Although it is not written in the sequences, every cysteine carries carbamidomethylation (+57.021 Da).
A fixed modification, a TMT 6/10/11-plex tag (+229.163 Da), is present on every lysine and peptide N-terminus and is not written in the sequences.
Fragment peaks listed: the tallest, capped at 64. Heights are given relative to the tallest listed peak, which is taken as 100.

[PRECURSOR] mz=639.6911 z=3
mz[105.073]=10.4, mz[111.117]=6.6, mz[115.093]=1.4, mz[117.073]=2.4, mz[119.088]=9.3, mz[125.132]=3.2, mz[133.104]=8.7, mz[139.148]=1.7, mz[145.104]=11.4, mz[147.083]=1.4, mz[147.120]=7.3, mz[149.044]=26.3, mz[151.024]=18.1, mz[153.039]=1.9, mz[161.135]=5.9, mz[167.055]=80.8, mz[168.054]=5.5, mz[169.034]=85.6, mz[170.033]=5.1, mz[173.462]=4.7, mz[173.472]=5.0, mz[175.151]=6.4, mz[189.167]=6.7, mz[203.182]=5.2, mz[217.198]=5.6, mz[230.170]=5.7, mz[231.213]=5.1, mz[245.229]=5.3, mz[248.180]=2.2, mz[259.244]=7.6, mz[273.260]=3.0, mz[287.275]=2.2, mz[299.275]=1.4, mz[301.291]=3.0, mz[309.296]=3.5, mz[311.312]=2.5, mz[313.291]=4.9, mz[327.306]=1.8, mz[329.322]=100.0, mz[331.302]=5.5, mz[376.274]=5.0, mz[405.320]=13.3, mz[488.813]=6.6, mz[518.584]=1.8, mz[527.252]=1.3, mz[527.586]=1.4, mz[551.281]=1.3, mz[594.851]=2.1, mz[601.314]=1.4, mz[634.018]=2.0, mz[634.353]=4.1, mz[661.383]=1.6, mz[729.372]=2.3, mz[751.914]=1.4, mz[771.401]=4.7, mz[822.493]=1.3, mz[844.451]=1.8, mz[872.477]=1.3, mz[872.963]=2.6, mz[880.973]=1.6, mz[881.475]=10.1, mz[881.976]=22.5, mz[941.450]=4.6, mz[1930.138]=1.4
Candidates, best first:
1. GQGEQPDKQDK	90%
Modified residues: only the fixed ones; Intensity explained: 7%; Bond coverage: 5 of 10; Neutral mass: 1916.051 Da; Residues whose order the peaks leave open: G1-Q2, G3-E4, P6-D7, K8-D10
Interpreted peaks: 376.274: y1 | 488.813: y4^2+ | 594.851: y6^2+ | 751.914: y9^2+ | 601.314: b4 | 729.372: b5 | 941.450: b7 | 771.401: b10^2+ | 634.018: precursor-NH3^3+ | 230.170: tag ion | 634.353: precursor-NH3^3+ M+1

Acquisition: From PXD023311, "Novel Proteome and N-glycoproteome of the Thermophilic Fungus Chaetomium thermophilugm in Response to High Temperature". The material is from Thermochaetoides thermophila. Recorded for this sample: strain: CGMCC 3.17990; material: mycelium; medium: CCM medium; time: 3 days growth; temperature: 30, 50 and 55 °C mixed in one TMT set; fraction: 6. Proteins were proteolysed with trypsin. Fragmentation was carried out by HCD, with Q Exactive Plus as the instrument.